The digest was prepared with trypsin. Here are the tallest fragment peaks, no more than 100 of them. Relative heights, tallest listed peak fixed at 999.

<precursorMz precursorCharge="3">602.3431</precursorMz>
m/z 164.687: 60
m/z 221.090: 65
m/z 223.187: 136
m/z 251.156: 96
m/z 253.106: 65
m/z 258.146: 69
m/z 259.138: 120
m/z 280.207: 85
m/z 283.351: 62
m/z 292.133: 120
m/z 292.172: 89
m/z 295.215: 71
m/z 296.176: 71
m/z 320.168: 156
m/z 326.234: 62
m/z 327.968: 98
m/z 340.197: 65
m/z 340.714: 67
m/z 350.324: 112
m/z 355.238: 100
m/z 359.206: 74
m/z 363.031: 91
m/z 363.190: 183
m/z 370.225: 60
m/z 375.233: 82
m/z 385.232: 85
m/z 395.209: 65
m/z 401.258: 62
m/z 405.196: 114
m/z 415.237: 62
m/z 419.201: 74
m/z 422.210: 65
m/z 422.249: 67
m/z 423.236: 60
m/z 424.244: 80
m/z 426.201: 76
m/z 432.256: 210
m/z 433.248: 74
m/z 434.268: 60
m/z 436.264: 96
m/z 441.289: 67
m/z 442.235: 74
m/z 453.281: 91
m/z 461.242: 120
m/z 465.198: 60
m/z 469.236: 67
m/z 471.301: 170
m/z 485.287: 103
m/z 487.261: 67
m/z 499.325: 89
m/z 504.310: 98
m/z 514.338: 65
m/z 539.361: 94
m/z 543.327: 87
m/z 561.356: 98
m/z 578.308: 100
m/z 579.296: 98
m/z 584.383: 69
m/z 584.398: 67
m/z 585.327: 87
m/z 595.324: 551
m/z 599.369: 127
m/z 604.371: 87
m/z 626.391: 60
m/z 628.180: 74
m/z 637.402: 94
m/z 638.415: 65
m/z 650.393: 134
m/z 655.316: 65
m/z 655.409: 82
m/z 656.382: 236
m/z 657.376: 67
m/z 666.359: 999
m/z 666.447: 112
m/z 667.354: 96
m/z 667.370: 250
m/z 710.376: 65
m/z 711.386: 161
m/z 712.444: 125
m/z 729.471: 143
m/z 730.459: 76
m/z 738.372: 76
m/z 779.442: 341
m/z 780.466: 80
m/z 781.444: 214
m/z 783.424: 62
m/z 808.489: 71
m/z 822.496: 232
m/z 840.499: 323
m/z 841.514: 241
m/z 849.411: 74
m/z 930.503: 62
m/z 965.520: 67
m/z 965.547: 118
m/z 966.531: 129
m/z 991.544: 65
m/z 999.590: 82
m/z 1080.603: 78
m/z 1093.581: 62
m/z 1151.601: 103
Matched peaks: 666.36 is y(6) | 595.32 is y(5) | 779.44 is y(7) | 840.50 is b(9) | 822.50 is b(9)-H2O | 432.26 is y(4) | 471.30 is b(5) | 712.44 is b(8) | 259.14 is y(2)-NH3 | 637.40 is b(7)-H2O | 453.28 is b(5)-H2O | 375.23 is y(3) | 655.41 is b(7) | 258.15 is internal-GVT | 584.38 is b(6) | 965.52 is y(8) | 415.24 is y(4)-NH3 | 1093.58 is y(9)
Plausible peptides:
1) LGTKALAGQWLAYGVTR, confident
Formula: C83H133N23O22; Monoisotopic mass: 1803.9996 Da; Share of listed intensity explained: 33%; Backbone bonds with an ion: 10 of 16; Measured neutral mass: 1804.007 Da